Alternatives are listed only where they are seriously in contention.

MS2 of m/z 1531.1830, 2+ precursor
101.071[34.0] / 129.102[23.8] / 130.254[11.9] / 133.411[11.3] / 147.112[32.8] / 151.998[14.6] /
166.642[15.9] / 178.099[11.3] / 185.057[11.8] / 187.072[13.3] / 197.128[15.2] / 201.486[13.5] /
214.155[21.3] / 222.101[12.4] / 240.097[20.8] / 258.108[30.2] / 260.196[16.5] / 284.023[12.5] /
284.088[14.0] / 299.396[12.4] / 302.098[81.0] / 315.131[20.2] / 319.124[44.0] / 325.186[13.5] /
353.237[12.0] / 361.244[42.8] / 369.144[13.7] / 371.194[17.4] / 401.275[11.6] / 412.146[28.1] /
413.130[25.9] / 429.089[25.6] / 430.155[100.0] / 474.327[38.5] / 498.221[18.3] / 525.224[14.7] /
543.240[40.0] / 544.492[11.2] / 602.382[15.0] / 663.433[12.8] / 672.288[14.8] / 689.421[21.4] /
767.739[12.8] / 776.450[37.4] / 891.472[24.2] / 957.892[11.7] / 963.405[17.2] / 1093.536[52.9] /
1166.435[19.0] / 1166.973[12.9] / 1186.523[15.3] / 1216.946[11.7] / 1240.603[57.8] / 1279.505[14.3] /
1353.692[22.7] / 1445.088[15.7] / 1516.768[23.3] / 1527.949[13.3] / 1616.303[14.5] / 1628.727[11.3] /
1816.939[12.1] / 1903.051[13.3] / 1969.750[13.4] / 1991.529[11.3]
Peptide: DGEQIEQEEDDEKYIFSDDSSQLTIK, probability 0.99
Modifications: none; Error: -1.9 ppm; Bonds covered: 16 of 25; Protein: Neural cell adhesion molecule 1 (NCAM1, P13591); Protein positions: 250-275; Protein's organism: Homo sapiens; Stretches of unproven order: D1-E3, Q7-K13, S17-D18
Fragment annotation:
mz,ion
147.112,y1
260.196,y2
361.244,y3
474.327,y4
602.382,y5
689.421,y6
776.450,y7
891.472,y8
1093.536,y10
1240.603,y11
1353.692,y12
1516.768,y13
302.098,b3
430.155,b4
543.240,b5
672.288,b6
129.102,y1-H2O
284.088,b3-H2O
412.146,b4-H2O
413.130,b4-NH3
525.224,b5-H2O
187.072,internal GE
240.097,internal EQ-H2O
258.108,internal EQ
315.131,internal GEQ
371.194,internal EQI
101.071,imm. Q

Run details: The sample was obtained from Homo sapiens. Conditions of this sample: clinical group: histologically normal; time: fetal; material: brain; extract: SDS-PAGE gel protein fractionation; method: gel fractionation, LTQ Orbitrap Velos; fraction: 06. The proteins had been digested by trypsin. Fragmentation technique: HCD.